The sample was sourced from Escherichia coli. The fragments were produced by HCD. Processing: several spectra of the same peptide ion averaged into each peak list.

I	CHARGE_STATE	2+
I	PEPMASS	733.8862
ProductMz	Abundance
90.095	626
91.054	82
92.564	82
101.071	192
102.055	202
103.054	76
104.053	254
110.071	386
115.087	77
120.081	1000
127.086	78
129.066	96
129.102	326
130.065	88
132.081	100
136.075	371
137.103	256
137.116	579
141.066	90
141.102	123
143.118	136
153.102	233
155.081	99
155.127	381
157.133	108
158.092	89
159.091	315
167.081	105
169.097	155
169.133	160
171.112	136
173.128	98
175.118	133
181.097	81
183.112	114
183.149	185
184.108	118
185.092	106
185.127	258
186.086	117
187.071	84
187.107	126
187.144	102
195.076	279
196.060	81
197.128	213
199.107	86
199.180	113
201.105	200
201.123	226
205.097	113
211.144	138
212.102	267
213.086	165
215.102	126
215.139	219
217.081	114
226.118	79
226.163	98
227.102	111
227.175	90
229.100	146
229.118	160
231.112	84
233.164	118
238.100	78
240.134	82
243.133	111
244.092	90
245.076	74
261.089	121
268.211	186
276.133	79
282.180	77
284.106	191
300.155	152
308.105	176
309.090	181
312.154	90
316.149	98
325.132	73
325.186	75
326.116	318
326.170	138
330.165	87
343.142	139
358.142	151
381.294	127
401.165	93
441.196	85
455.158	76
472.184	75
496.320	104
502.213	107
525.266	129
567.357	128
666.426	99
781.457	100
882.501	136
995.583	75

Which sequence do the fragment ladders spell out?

At charge 2+, a precursor m/z of 733.8862 gives a neutral mass of 1465.758 Da.

The y ladder begins at 19.018 (water plus a proton) and is read from the C-terminus:
y1 155.127: +136.109 = K(+8.01)
y2 268.211: +113.084 = L/I
y3 381.294: +113.083 = L/I
y4 496.320: +115.026 = D
y5 567.357: +71.037 = A
y6 666.426: +99.069 = V
y7 781.457: +115.031 = D
y8 882.501: +101.044 = T
y9 995.583: +113.082 = L/I
From the last y ion to the whole peptide (MH+): 471.18 = residues left unassigned

The b series goes from the N-terminus, and its starting value is a proton (1.007):
b2 212.102: +211.095 = maybe N + P; order not shown
b3 343.142: +131.040 = M
b4 472.184: +129.042 = E

Sequence with mass gaps: [211.095]MELTDVADLLK[Label:13C(6)15N(2)]. Leu and Ile weigh the same, so both are written L.

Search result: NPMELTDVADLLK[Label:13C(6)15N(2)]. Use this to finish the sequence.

NP weighs 211.096, for the gap of 211.095.
The whole peptide comes to 1465.758 Da, against 1465.758 measured.

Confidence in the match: very high
Peak assignments: 102.055: E immonium, 104.053: M immonium, 137.116: y1-H2O, 155.127: y1, 184.108: a2, 195.076: b2-NH3, 212.102: b2, 268.211: y2, 325.132: b3-H2O, 326.116: b3-NH3, 343.142: b3, 381.294: y3, 455.158: b4-NH3, 472.184: b4, 496.320: y4, 567.357: y5, 666.426: y6, 781.457: y7, 882.501: y8, 995.583: y9